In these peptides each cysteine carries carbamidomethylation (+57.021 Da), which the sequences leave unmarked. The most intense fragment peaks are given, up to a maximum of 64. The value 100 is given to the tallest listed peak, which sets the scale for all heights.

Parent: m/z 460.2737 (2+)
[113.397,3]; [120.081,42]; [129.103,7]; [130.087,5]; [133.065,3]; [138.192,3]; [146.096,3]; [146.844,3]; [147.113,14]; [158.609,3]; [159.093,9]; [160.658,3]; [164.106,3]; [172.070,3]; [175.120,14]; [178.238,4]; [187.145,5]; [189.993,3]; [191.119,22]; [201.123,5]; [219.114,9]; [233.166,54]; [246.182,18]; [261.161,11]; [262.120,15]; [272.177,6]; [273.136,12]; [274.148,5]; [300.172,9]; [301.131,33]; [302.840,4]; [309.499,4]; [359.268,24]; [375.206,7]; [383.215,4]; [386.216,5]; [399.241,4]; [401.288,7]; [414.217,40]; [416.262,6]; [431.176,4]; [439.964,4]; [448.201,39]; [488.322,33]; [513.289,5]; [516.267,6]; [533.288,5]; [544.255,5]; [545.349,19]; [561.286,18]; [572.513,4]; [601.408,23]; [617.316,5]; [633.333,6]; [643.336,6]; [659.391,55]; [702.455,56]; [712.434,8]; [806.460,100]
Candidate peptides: {"IFNWLVK": "99%"}
PTMs: none
Calculated mass: 918.5327 Da
Mass error: +0.1 ppm
Backbone bonds with an ion: 6 of 6
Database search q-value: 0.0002
From protein: Myosin-2 (myo-2, P12845)
Location: 439-445
Measured neutral mass: 918.533 Da
Residues whose order the peaks leave open: none
Interpreted peaks: 120.081 = Imm-F, 129.103 = y1-H2O, 130.087 = y1-NH3, 147.113 = y1, 159.093 = Imm-W, 233.166 = a2, 246.182 = y2, 261.161 = b2, 262.120 = FN internal, 272.177 = WL-CO internal, 273.136 = NW-CO internal, 300.172 = WL internal, 301.131 = NW internal, 359.268 = y3, 375.206 = b3, 399.241 = WLV internal, 414.217 = NWL internal, 448.201 = FNW internal, 513.289 = NWLV internal, 533.288 = a4, 544.255 = b4-NH3, 545.349 = y4, 561.286 = b4, 659.391 = y5, 806.460 = y6

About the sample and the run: Source organism: Caenorhabditis elegans. Recorded for this sample: material: whole body; genotype: wild type; treatment: Pseudomonas lurida MYb11; time: 12 h post L4 (young adult); medium: peptone-free medium plates. Proteolysis: trypsin. Fragmentation was carried out by HCD, with Orbitrap Fusion Lumos as the instrument.